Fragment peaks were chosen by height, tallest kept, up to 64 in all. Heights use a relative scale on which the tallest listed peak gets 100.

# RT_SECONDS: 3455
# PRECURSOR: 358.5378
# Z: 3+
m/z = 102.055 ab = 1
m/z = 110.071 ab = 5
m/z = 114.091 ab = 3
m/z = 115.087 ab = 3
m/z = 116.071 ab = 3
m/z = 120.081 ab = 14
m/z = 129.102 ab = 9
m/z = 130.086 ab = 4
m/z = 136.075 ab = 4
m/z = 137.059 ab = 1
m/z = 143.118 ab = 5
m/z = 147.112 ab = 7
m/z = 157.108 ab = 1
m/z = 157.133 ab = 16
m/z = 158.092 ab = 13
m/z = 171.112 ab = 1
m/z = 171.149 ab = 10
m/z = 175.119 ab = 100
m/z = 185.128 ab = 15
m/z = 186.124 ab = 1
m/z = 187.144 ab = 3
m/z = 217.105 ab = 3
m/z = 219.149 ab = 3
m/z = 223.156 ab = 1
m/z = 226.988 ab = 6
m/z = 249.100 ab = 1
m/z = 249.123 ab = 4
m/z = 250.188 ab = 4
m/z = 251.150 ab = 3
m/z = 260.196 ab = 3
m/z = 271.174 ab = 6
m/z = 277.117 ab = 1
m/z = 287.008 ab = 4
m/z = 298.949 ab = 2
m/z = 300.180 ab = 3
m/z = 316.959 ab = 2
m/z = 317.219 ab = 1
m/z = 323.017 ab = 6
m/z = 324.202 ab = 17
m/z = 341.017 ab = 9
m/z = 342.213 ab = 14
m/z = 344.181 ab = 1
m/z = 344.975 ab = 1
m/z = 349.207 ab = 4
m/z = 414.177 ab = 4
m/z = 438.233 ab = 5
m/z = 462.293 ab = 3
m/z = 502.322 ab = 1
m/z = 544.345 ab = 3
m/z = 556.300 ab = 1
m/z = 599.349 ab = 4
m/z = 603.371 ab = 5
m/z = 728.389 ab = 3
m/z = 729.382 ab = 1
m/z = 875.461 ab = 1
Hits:
1. VVFEHITTK, probability 99%
Monoisotopic mass: 1072.5917 Da; Explained intensity: 22%; Cleavages seen: 6 of 8; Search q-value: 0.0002; Precursor neutral mass: 1072.592 Da; Residues whose order the peaks leave open: none
Fragment annotation: [(120.081, "F immonium"), (171.149, "a_2"), (129.102, "y_1-18"), (147.112, "y_1"), (110.071, "H immonium"), (438.233, "y_7^2"), (599.349, "y_5"), (349.207, "y_3"), (130.086, "y_1-17"), (116.071, "y_2-17^2"), (300.180, "y_5^2"), (462.293, "y_4"), (728.389, "y_6"), (102.055, "E immonium"), (875.461, "y_7")]

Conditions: Peptides were produced with trypsin as the protease. Fragmentation: HCD; instrument: Q Exactive HF.